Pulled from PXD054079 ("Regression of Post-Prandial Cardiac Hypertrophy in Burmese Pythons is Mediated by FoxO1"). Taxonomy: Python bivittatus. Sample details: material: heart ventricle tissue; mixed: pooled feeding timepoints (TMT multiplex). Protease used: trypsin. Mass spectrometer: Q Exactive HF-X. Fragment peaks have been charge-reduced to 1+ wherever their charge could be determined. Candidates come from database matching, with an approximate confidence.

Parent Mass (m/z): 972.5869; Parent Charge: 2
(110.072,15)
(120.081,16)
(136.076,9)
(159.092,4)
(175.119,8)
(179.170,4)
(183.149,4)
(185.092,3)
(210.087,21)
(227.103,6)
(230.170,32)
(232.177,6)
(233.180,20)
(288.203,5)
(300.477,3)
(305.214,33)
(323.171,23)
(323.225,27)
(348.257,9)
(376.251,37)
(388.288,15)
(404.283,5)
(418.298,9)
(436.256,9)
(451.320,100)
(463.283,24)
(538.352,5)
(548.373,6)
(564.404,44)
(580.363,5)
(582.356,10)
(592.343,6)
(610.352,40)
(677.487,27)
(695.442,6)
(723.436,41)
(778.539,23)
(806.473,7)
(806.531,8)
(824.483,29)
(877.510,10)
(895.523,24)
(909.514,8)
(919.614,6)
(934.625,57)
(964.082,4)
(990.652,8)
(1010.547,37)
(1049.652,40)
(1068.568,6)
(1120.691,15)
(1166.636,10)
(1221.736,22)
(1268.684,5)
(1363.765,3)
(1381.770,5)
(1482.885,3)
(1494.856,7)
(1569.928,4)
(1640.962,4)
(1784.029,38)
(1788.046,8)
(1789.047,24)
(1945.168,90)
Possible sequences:
  [TMTpro]-ASFITAN[Deamidated]GVTLLK[TMTpro] | 0.99
Formula: C77[13C]14H152N16[15N]4O25
Precursor error: +0.2 ppm
Bond coverage: 11 of 12
Protein: Protein unc-45 homolog A (UNC45A, A0A9F5IU78)
Species: Python bivittatus
Labelled peaks: 120.08 imm F | 305.21 whole tag | 348.26 a1 | 376.25 b1 | 451.32 y1 | 463.28 b2 | 564.40 y2 | 582.36 a3 | 592.34 b3-18 | 610.35 b3 | 677.49 y3 | 695.44 a4 | 723.44 b4 | 778.54 y4 | 806.47 b5-18 | 824.48 b5 | 877.51 b6-18 | 895.52 b6 | 934.63 y6 | 964.08 p-17^2 | 1010.55 b7 | 1049.65 y7 | 1120.69 y8 | 1166.64 b9 | 1221.74 y9